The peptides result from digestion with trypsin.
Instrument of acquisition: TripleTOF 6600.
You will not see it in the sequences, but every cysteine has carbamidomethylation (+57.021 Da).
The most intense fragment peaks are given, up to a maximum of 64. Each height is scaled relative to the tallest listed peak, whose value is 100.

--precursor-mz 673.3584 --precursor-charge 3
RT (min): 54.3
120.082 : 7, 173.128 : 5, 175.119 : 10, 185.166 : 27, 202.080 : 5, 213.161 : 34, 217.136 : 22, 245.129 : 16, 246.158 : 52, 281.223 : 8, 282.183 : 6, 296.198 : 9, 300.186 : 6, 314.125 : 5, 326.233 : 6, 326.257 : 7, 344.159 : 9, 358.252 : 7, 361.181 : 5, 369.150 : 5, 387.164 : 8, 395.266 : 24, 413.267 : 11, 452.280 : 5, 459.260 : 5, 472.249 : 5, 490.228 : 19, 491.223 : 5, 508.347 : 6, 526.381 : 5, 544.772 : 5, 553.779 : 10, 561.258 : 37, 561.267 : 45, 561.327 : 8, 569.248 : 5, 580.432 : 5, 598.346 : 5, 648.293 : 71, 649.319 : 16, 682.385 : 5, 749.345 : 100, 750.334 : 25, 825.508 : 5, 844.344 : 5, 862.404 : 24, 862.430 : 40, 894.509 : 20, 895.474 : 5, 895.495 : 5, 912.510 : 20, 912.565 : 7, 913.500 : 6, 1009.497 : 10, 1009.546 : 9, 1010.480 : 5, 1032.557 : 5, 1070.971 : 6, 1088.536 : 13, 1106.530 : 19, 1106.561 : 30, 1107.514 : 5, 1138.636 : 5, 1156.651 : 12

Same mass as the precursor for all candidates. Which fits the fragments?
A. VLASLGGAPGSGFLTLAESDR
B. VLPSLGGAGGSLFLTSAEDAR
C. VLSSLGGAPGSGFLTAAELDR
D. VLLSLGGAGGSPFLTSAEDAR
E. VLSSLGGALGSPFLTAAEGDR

D, namely VLLSLGGAGGSPFLTSAEDAR.

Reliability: 99%
Peak annotations: 749.35 y7; 648.29 y6; 246.16 y2; 561.27 y5; 862.43 y8; 213.16 b2; 1106.56 y10; 185.17 a2; 395.27 b4-H2O; 217.14 int. PF-CO; 894.51 b11-H2O; 912.51 b11; 490.23 y4; 245.13 int. PF; 1088.54 y10-H2O; 1156.65 b13; 413.27 b4; 1009.50 y9; 175.12 y1; 553.78 y10 2+; 1009.55 b12; 344.16 y3-NH3; 120.08 immonium F; 508.35 b5-H2O; 913.50 b11 iso1; 202.08 int. GGS; 361.18 y3; 459.26 int. PFLT; 491.22 y4 iso1; 544.77 y10-H2O 2+; 825.51 b10; 1138.64 b13-H2O